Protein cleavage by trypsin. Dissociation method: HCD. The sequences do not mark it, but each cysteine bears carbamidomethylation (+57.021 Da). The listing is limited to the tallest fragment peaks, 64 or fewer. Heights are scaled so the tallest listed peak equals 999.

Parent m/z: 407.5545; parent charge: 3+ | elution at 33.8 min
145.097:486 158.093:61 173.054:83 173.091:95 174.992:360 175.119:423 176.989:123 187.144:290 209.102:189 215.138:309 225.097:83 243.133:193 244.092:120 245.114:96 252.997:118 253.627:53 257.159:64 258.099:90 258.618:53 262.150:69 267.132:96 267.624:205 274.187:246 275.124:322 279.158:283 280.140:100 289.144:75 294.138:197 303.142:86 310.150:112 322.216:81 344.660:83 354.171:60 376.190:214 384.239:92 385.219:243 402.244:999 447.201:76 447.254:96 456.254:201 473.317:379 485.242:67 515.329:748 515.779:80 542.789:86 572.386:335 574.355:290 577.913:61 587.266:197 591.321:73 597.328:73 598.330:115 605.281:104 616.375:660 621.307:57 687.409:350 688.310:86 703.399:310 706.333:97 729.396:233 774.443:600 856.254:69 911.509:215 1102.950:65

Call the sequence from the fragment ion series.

Charge 3+ and m/z 407.5545 put the neutral mass of the precursor at 1219.642 Da.

Series: y; read from: C-terminus; start: water plus a proton (19.018):
y1 175.119: +156.101 = R
y2 274.187: +99.068 = V
y3 402.244: +128.057 = Q
y4 515.329: +113.085 = L/I
y5 616.375: +101.046 = T
y6 687.409: +71.034 = A
y7 774.443: +87.034 = S
y8 911.509: +137.066 = H
MH+ exceeds the last y ion by 309.14, corresponding to an unresolved gap

In the b series, reading runs from the N-terminus and begins at a proton (1.007):
b2 173.091: +172.084 = a gap (could be A + T, in either order)
b3 310.150: +137.059 = H
b? 605.281: +295.131 = an unresolved gap

What the steps support is {172.084}HHSATLQVR; they leave the rest open. Leu and Ile weigh the same, so both are written L.

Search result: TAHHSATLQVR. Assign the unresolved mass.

TA accounts for the 172.084 gap (calc. 172.085).
The peptide's calculated mass is 1219.642 Da.

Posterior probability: 0.99
Annotation:
m/z 175.119: y1
m/z 274.187: y2
m/z 402.244: y3
m/z 515.329: y4
m/z 616.375: y5
m/z 687.409: y6
m/z 774.443: y7
m/z 911.509: y8
m/z 456.254: y8 2+
m/z 173.091: b2
m/z 310.150: b3
m/z 267.624: b5 2+
m/z 605.281: b6
m/z 303.142: b6 2+
m/z 158.093: y1-NH3
m/z 257.159: y2-NH3
m/z 385.219: y3-NH3
m/z 447.254: y8-H2O 2+
m/z 515.779: y9-H2O 2+
m/z 258.618: b5-H2O 2+
m/z 587.266: b6-H2O
m/z 294.138: b6-H2O 2+
m/z 688.310: b7-H2O
m/z 344.660: b7-H2O 2+
m/z 145.097: a2
m/z 187.144: int. TL-CO
m/z 209.102: int. AH
m/z 215.138: int. TL
m/z 225.097: int. HS
m/z 275.124: int. HH